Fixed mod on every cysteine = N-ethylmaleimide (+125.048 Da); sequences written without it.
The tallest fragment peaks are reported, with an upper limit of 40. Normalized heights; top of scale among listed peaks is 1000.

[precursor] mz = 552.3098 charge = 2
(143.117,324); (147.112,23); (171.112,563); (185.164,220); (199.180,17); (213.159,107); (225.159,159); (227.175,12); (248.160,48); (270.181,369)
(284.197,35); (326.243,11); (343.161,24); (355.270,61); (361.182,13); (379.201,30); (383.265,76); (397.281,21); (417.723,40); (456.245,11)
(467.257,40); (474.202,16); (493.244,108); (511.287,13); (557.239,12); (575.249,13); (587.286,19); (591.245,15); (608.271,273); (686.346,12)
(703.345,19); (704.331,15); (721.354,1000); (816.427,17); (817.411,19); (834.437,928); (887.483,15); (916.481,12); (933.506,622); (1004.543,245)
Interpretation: VAVIIDNMTK
ID confidence: very strong
Modified residues: none | Precursor error: -0.5 ppm | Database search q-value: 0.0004 | Observed mass: 1102.605 Da
Peak assignments:
721.35 → y6
834.44 → y7
933.51 → y8
171.11 → b2
270.18 → b3
143.12 → a2
608.27 → y5
1004.54 → y9
185.16 → int VI-28
493.24 → y4
213.16 → int VI
383.27 → b4
355.27 → a4
248.16 → y2
467.26 → y8^2
417.72 → y7^2
284.20 → int AVI
379.20 → y3
343.16 → int IDN
147.11 → y1
397.28 → int AVII
817.41 → y7-17
703.35 → y6-18
199.18 → int II-28
816.43 → y7-18
474.20 → int IDNM
591.25 → y5-17
704.33 → y6-17
361.18 → y6^2
227.18 → int II
916.48 → y8-17
456.25 → int IIDN
326.24 → int VII

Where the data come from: Species listed for the study: Yarrowia lipolytica and Rhodotorula toruloides. Experimental condition: strain: IFO0880; material: cells; method: label-free data-dependent acquisition, Orbitrap Fusion Lumos. Protein cleavage by trypsin. Method used for fragmentation: HCD.